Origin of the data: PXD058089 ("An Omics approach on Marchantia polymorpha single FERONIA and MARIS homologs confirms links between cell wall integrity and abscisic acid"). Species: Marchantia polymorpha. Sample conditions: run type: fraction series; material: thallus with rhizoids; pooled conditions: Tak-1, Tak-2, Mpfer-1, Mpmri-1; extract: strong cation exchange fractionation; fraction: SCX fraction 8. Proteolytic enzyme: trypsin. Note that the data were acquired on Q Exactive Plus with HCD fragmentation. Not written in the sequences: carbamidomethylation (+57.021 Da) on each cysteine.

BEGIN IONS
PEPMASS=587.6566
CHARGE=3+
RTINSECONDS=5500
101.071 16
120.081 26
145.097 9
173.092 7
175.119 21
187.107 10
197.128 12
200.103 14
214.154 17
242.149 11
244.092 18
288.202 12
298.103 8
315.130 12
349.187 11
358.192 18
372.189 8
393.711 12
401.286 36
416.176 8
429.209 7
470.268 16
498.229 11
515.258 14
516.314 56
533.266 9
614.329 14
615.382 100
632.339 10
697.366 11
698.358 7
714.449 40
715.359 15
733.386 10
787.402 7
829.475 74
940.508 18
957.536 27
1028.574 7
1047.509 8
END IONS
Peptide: QIFGSVTAQDVVDIIR
P(correct): 0.99
PTMs: none
Monoisotopic mass: 1759.9468 Da
Precursor error: +0.6 ppm
Backbone bonds with an ion: 12 of 15
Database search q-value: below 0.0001
Precursor neutral mass: 1759.948 Da
Assignments:
101.071,a1
120.081,imm. F
145.097,int TA-CO
173.092,int TA
175.119,y1
187.107,int SV
200.103,int AQ
214.154,a2
242.149,b2
244.092,int QD
288.202,y2
315.130,int AQD
372.189,b3-NH3
401.286,y3
416.176,int TAQD
429.209,b4-NH3
470.268,y8-H2O^2
515.258,b5-H2O
516.314,y4
533.266,b5
614.329,b6-H2O
615.382,y5
632.339,b6
714.449,y6
733.386,b7
787.402,b8-NH3
829.475,y7
940.508,y8-NH3
957.536,y8
1028.574,y9
1047.509,b10